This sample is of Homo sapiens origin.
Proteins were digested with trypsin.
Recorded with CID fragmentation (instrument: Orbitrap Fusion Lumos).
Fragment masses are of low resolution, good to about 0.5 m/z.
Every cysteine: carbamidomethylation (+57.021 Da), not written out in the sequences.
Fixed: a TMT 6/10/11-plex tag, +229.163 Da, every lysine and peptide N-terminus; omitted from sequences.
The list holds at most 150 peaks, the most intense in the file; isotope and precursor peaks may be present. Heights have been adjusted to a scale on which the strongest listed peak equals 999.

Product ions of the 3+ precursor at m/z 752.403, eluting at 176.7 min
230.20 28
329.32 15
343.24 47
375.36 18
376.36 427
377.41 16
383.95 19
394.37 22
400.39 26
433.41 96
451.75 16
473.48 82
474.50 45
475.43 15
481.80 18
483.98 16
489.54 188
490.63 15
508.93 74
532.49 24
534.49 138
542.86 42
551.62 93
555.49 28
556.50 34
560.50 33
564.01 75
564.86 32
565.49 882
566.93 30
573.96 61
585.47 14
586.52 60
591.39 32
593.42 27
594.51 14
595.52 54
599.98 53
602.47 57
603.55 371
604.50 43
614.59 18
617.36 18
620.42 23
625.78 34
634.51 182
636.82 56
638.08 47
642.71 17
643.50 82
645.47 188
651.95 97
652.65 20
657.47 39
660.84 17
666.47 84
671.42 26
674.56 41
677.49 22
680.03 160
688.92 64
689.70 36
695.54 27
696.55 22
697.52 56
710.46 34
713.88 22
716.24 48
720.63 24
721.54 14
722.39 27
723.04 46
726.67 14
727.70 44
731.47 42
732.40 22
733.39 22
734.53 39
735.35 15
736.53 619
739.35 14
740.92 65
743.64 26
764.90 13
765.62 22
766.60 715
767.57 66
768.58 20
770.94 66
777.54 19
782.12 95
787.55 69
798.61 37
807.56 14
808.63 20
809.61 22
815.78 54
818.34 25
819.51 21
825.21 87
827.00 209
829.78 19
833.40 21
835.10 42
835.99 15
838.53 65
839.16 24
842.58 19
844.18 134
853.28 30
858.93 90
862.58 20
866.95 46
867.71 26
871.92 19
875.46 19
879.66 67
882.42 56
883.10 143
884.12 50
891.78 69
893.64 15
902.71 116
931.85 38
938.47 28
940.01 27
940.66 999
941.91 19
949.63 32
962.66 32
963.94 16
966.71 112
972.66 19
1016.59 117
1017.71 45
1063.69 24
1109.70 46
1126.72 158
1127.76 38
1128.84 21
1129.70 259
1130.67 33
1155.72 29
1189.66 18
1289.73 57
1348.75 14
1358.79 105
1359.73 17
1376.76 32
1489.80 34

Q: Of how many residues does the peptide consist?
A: 16 amino acid residues.

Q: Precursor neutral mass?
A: That works out to 2254.187 Da: (m/z − 1.00728) × 3.

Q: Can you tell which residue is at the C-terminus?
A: Lysine (K)

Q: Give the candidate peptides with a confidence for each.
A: VACGGLDNICSIYNLK
Reliability: 0.99
Other contenders: nothing close

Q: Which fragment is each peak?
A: y1 (376.36); y1 iso1 (377.41); b2 (400.39); y2 (489.54); y2 iso1 (490.63); a3 (532.49); b3 (560.50); b9++ (565.49); y3-NH3 (586.52); y3 (603.55); y3 iso1 (604.50); y8++ (620.42); b10++ (645.47); b5 (674.56); y9++ (677.49); b11-H2O++ (680.03); b11++ (688.92); b12-H2O++ (736.53); y4 (766.60); y4 iso1 (767.57); b6 (787.55); b13++ (827.00); y5 (879.66); b7 (902.71); b15++ (940.66); y6-NH3 (949.63); y6 (966.71); b8 (1016.59); b8 iso1 (1017.71); y7-NH3 (1109.70); y7 (1126.72); y7 iso1 (1127.76); b9 (1129.70); b9 iso1 (1130.67); b10 (1289.73); b11-H2O (1358.79); b11 (1376.76); b12 (1489.80)

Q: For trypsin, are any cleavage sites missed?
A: Zero missed sites.

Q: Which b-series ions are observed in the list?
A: b2, b3, b5, b6, b7, b8, b9, b10, b11, b12, b13 and b15.

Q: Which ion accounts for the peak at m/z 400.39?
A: The m/z 400.39 peak is b2, meaning the first 2 residues (VA), charge 1+.